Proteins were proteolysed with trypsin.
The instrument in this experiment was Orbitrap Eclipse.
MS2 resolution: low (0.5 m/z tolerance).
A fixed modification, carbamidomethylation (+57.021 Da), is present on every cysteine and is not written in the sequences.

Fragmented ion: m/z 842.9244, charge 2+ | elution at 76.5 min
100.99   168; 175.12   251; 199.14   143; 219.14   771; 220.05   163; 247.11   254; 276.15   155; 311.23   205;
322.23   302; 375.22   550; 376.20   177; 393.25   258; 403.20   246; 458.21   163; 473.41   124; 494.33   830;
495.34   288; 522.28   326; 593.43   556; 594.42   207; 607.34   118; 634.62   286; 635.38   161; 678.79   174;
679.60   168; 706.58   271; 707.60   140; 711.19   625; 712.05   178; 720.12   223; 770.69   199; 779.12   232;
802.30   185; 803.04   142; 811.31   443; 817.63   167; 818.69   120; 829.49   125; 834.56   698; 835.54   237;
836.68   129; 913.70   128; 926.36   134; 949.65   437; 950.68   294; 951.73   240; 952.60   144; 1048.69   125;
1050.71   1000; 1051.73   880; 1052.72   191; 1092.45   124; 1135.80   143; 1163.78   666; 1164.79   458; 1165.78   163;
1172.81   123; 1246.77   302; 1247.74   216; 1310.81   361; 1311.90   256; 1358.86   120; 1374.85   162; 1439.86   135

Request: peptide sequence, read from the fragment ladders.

Precursor m/z = 842.9244, charge = 2+, neutral mass = 1683.834 Da.

From the C-terminus, the y series, with water plus one proton (19.018) as its origin:
y1 175.12: +156.10 = R
y2 322.23: +147.11 = F
y3 393.25: +71.02 = A
y4 494.33: +101.08 = T
y5 593.43: +99.10 = V
y6 706.58: +113.15 = L/I
y7 834.56: +127.98 = K/Q
y8 949.65: +115.09 = D
y9 1050.71: +101.06 = T
y10 1163.78: +113.07 = L/I
y11 1310.81: +147.03 = maybe F, or M(+15.99)
Final y -> MH+: 374.03 = a stretch that the mass alone does not identify

b series read N-terminus first; origin at a proton (1.007):
b2 247.11: +246.10 = tentatively D + M, or F + V, or M(+15.99) + V, order unknown
b3 375.22: +128.11 = K/Q
b4 522.28: +147.06 = maybe F, or M(+15.99)
b ion 1092.45: +570.17 = a stretch that the mass alone does not identify

What the steps support is [246.10 Da](K/Q)[147.06 Da]LTD(K/Q)LVTAFR; they leave the rest open. Mass does not tell L from I, so L stands for either.

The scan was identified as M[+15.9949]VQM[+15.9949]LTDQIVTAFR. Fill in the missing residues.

M[+15.9949]V weighs 246.104, for the gap of 246.10.
M[+15.9949] weighs 147.035, for the gap of 147.06.
Total: 1683.832 Da calculated, 1683.834 Da from the precursor.

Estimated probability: 99%
Peak labels:
  175.12 y1
  219.14 a2
  247.11 b2
  322.23 y2
  375.22 b3
  376.20 b3 iso1
  393.25 y3
  494.33 y4
  495.34 y4 iso1
  522.28 b4
  593.43 y5
  594.42 y5 iso1
  607.34 a5
  706.58 y6
  707.60 y6 iso1
  720.12 y12++
  834.56 y7
  835.54 y7 iso1
  949.65 y8
  950.68 y8 iso1
  1050.71 y9
  1092.45 b9
  1163.78 y10
  1164.79 y10 iso1
  1310.81 y11
  1311.90 y11 iso1